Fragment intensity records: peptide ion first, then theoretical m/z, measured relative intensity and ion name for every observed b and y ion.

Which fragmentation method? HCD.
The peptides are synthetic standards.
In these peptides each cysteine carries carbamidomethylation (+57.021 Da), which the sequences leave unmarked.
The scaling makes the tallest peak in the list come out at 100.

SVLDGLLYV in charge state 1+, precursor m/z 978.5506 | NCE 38
187.108	100	b_2
281.150	29	y_2
300.192	20	b_3
472.240	33	b_5
585.324	17	b_6

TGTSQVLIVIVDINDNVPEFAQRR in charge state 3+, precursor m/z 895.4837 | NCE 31
159.076	8	b_2
175.119	10	y_1
260.124	8	b_3
339.196	2	y_5++
452.243	4	y_7++
475.215	8	b_5
558.799	32	y_9++
574.283	10	b_6
673.334	3	y_11++
677.384	5	y_5
687.367	6	b_7
729.876	56	y_12++
787.390	7	y_13++
800.451	4	b_8
836.924	20	y_14++
893.466	41	y_15++
903.480	5	y_7
943.000	75	y_16++
999.542	71	y_17++
1056.084	100	y_18++
1105.618	47	y_19++
1116.591	13	y_9
1169.647	15	y_20++
1213.164	18	y_21++
1263.687	4	y_22++

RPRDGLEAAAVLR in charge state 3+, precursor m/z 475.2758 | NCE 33
175.119	100	y_1
205.635	8	b_3++
263.148	75	b_4++
288.203	29	y_2
291.659	8	b_5++
387.271	11	y_3
412.722	30	b_7++
448.241	11	b_8++
458.309	22	y_4
483.759	29	b_9++
519.278	73	b_10++
529.346	29	y_5
568.812	73	b_11++
582.311	9	b_5
600.383	37	y_6
625.354	25	b_12++
634.359	58	y_12++
729.425	12	y_7
899.531	28	y_9

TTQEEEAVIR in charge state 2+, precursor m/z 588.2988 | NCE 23
175.119	22	y_1
203.103	42	b_2
288.203	22	y_2
331.161	10	b_3
387.271	15	y_3
458.309	20	y_4
460.204	18	b_4
487.251	100	y_8++
537.775	34	y_9++
589.246	52	b_5
716.394	33	y_6
789.326	6	b_7
845.436	52	y_7
973.495	51	y_8

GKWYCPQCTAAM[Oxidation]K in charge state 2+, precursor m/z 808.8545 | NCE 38
147.113	29	y_1
186.124	100	b_2
294.148	32	y_2
365.185	30	y_3
372.203	89	b_3
436.222	13	y_4
535.266	31	b_4
537.270	14	y_5
695.297	16	b_5
697.301	10	y_6
922.412	76	y_8
1082.443	14	y_9
1181.487	28	b_9

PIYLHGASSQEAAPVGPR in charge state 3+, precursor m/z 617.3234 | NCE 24
175.119	5	y_1
211.144	14	b_2
263.161	41	y_5++
298.679	7	y_6++
329.193	10	y_3
374.207	3	b_3
420.224	4	b_8++
428.262	6	y_4
462.749	4	y_9++
463.740	3	b_9++
525.314	100	y_5
527.769	11	b_10++
585.299	10	y_12++
592.291	62	b_11++
596.352	34	y_6
624.350	5	b_5
627.809	56	b_12++
663.328	26	b_13++
667.389	37	y_7
682.339	8	y_14++
796.431	22	y_8
820.413	21	y_16++
839.441	7	b_8
1254.611	5	b_12
1325.648	5	b_13

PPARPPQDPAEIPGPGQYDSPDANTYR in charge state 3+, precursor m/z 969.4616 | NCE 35
175.119	11	y_1
338.182	4	y_2
422.251	14	b_4
430.225	25	b_8++
478.751	3	b_9++
514.270	19	b_10++
553.273	4	y_4
578.791	60	b_11++
624.310	42	y_5
635.333	13	b_12++
739.337	4	y_6
742.326	23	y_13++
744.415	6	b_7
770.837	8	y_14++
819.363	100	y_15++
836.390	27	y_7
859.442	94	b_8
875.905	5	y_16++
923.422	54	y_8
1027.532	5	b_10
1038.449	25	y_9
1156.575	78	b_11
1201.512	31	y_10
1269.659	38	b_12
1329.571	6	y_11
1386.592	11	y_12
1423.733	7	b_14
1483.645	10	y_13
1540.666	11	y_14
1637.719	43	y_15

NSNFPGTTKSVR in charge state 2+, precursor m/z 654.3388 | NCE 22
175.119	3	y_1
202.082	20	b_2
316.125	17	b_3
361.219	2	y_3
423.246	11	y_8++
463.194	39	b_4
496.780	14	y_9++
553.801	19	y_10++
590.362	3	y_5
597.317	13	y_11++
748.431	7	y_7
845.484	100	y_8
992.552	11	y_9
1106.595	6	y_10
1133.559	2	b_11